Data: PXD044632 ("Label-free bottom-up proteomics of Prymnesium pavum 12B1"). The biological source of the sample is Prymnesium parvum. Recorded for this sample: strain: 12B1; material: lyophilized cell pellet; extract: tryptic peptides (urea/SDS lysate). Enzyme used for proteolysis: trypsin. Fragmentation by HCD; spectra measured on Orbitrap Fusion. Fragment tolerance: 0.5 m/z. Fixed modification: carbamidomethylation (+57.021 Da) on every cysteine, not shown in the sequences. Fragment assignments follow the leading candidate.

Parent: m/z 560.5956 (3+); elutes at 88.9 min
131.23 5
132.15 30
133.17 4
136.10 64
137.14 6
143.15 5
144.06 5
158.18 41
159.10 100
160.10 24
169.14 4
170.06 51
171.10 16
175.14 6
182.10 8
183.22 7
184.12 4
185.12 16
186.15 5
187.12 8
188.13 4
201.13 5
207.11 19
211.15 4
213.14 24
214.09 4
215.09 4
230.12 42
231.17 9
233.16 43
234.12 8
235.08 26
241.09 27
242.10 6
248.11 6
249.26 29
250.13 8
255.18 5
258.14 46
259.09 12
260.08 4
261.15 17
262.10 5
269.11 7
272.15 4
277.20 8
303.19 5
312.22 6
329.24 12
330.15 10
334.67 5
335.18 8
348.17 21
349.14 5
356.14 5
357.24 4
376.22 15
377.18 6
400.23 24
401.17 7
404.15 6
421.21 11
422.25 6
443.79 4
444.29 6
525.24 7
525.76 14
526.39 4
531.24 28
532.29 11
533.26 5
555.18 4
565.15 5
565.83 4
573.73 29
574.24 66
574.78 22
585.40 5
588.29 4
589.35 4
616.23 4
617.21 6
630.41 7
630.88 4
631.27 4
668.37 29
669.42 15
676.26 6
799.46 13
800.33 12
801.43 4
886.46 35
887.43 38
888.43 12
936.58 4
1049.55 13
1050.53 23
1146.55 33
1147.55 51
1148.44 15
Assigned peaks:
- Y immonium, 136.10
- W immonium, 159.10
- y1, 175.14
- a2, 230.12
- y2-NH3, 255.18
- b2, 258.14
- y2, 272.15
- y3-NH3, 312.22
- y3, 329.24
- y6 2+, 334.67
- y4, 400.23
- y4 isotope, 401.17
- b3, 421.21
- y8 2+, 443.79
- y9 2+, 525.24
- y5, 531.24
- y5 isotope, 532.29
- y10 2+, 574.24
- y11 2+, 630.41
- y6, 668.37
- y6 isotope, 669.42
- y7, 799.46
- y8, 886.46
- y9, 1049.55
- y10, 1146.55
Putative IDs:
- WAYLPYSMHMAGPR: 99%
Modifications: none
Theoretical neutral mass: 1678.7748 Da
Error: -5.9 ppm
Intensity explained: 40%
Bond coverage: 12 of 13
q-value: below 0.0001
Source protein: sulfate adenylyltransferase (AB1Y20_018687, A0AB34JS56)
Position in protein: 281-294
Taxon: Prymnesium parvum
Neutral mass: 1678.765 Da
Order not fixed by the main ion series: W1-A2